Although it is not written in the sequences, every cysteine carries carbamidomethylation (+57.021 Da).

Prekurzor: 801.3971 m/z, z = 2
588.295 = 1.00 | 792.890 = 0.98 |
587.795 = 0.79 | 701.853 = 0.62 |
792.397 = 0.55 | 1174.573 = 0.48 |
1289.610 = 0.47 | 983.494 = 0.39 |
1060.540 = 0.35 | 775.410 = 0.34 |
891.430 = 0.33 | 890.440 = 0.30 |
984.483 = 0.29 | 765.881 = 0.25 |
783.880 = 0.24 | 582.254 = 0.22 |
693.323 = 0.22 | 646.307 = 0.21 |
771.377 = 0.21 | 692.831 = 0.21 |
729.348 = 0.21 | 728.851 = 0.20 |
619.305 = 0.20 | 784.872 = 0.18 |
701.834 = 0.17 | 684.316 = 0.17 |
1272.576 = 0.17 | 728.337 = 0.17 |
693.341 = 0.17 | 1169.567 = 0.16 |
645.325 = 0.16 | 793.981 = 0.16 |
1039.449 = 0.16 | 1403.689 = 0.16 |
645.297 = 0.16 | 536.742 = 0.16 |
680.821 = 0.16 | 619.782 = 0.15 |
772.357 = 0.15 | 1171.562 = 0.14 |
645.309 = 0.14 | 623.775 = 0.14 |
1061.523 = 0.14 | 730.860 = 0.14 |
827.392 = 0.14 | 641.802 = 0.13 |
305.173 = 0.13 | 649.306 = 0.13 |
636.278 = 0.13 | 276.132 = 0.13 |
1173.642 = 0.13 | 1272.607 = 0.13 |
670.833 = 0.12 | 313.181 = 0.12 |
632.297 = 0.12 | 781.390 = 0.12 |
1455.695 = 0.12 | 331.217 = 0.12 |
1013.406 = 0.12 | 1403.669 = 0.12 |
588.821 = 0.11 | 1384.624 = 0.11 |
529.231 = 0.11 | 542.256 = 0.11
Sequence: AQIDNGIDKGEQS(+27.99)AK (0.75) or something else (0.25)
Observed mass: 1600.780 Da
Marked peaks:
775.410 → y7
890.440 → y8
1060.540 → y10
1174.573 → y11
587.795 → y11++
1289.610 → y12
645.297 → y12++
701.853 → y13++
765.881 → y14++
313.181 → b3
542.256 → b5
827.392 → b8
1384.624 → b13
692.831 → b13++
1455.695 → b14
728.337 → b14++
1272.576 → y12-NH3
693.323 → y13-NH3++
582.254 → b6-NH3
684.316 → b13-NH3++
792.397 → p-H2O++
792.890 → p-NH3++
588.295 → y11++ isotope

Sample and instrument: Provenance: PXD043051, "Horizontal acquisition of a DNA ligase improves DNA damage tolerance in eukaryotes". The specimen is from Adineta vaga. Experimental condition: material: whole animal soluble protein extract. Enzyme: trypsin. Spectrometer: timsTOF Pro.